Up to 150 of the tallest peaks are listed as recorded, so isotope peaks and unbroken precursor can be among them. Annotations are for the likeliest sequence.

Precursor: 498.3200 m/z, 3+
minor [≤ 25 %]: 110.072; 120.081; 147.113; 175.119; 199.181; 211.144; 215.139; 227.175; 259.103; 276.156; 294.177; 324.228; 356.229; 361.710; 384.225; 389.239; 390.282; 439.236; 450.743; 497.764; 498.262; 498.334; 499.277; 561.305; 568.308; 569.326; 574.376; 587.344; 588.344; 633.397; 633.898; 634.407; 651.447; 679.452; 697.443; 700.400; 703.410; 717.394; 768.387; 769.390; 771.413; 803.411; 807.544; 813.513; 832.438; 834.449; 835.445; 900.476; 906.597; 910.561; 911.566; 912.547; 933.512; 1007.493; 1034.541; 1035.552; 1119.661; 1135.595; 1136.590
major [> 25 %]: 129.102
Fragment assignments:
129.102 → y1-H2O
147.113 → y1
211.144 → b2-NH3
276.156 → y2
294.177 → y5++
324.228 → int(PLI)
356.229 → int(KGGL)
389.239 → y3
569.326 → y5-H2O
587.344 → y5
588.344 → y5 13C
633.397 → y12++
633.898 → y12++ 13C
697.443 → y13++
813.513 → y7
906.597 → b9
910.561 → y8
911.566 → y8 13C
Match: VKGGLKPLIPTLEK (0.99)
Mods: none
Calculated monoisotopic mass: 1491.9389 Da
Error: -0.5 ppm
Protein: Pumilio homolog 3 (Pum3, Q8BKS9)
Location: 617-630
Neutral mass: 1491.938 Da

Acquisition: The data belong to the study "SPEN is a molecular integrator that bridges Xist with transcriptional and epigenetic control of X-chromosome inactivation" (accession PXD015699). Source organism: Mus musculus. Conditions of this sample: material: nuclear extract; extract: GFP-trap immunoprecipitate. Proteins were cut into peptides with trypsin. Mass spectrometer Q Exactive HF-X, fragmentation HCD.